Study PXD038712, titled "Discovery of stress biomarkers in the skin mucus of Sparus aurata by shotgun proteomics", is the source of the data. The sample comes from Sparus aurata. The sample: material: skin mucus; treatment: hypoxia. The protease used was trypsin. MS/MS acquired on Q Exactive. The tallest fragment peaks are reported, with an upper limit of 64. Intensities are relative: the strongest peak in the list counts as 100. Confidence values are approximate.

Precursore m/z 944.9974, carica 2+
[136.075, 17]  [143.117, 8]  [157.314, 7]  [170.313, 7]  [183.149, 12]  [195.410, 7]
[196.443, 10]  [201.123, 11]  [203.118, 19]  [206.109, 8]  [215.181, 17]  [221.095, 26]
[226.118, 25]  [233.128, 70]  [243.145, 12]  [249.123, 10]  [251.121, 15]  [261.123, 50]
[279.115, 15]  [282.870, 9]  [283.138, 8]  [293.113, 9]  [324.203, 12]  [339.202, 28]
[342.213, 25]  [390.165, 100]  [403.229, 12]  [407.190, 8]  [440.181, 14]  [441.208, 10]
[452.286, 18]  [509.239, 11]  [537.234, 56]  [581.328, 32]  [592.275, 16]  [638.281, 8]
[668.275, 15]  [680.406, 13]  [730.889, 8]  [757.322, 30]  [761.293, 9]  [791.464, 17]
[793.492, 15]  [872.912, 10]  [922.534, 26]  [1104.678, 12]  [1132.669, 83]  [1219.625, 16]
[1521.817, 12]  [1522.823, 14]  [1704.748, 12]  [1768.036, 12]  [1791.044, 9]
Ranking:
* KNVPQLLEPIPYEFMA, probability 99%
Monoisotopic mass: 1887.9805 Da; Share of listed intensity explained: 56%; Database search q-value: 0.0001; Precursor neutral mass: 1887.980 Da; Residues the ladder does not order: K1-N2, P4-L6, P9-I10, P11-E13, M15-A16
Identified fragments:
136.08 imm Y
221.10 y2
226.12 b2-NH3
243.15 b2
324.20 b3-H2O
339.20 internal-PQL
342.21 b3
390.17 internal-PYE
440.18 internal-YEF
452.29 internal-PQLL
537.23 internal-PYEF
581.33 internal-PQLLE
668.28 internal-PYEFM
680.41 b6
757.32 y6
793.49 b7
922.53 b8
1104.68 a10
1132.67 b10
1521.82 b13
1522.82 b13 13C